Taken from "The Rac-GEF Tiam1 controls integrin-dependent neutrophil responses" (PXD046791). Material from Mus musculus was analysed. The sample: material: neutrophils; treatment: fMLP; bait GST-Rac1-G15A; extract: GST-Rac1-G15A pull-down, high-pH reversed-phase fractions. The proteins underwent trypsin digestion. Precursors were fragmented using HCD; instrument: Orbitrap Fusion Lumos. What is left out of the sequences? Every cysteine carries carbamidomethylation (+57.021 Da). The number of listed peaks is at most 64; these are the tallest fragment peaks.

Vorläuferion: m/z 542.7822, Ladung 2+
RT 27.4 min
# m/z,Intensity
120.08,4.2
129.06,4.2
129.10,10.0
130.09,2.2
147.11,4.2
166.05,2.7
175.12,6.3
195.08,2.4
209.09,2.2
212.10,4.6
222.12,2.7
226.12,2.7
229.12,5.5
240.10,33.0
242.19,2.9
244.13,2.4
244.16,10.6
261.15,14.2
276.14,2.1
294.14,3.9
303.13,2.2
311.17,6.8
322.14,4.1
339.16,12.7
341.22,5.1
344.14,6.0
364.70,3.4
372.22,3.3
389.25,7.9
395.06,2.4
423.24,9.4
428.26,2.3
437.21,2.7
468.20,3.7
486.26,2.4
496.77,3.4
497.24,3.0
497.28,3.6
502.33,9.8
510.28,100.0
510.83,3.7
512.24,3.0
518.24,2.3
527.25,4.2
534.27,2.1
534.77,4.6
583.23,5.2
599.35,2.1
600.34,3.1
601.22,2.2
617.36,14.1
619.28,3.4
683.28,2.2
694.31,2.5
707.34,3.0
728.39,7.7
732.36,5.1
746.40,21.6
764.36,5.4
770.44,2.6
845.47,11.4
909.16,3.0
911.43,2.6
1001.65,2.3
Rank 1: (-17.03)-QQVEDLKNK, confident, 99%
Chemical formula: C46H77N13O17
Calculated monoisotopic mass: 1083.5560 Da
Precursor mass error: -5.7 ppm
Share of listed intensity explained: 49%
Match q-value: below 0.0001
Species: Mus musculus
Precursor neutral mass: 1083.550 Da
Stretches of unproven order: Q1-Q2
Peak assignments: 129.10 [y1-H2O]; 130.09 [y1-NH3]; 147.11 [y1]; 212.10 [a2]; 229.12 [int(VE)]; 240.10 [b2]; 242.19 [int(LK)]; 244.13 [y2-NH3]; 261.15 [y2]; 311.17 [a3]; 322.14 [b3-NH3]; 339.16 [b3]; 344.14 [int(VED)]; 364.70 [y6-H2O 2+]; 372.22 [y3-NH3]; 389.25 [y3]; 423.24 [y7 2+]; 468.20 [b4]; 502.33 [y4]; 534.27 [parent-NH3 2+]; 583.23 [b5]; 599.35 [y5-H2O]; 600.34 [y5-NH3]; 617.36 [y5]; 728.39 [y6-H2O]; 746.40 [y6]; 845.47 [y7]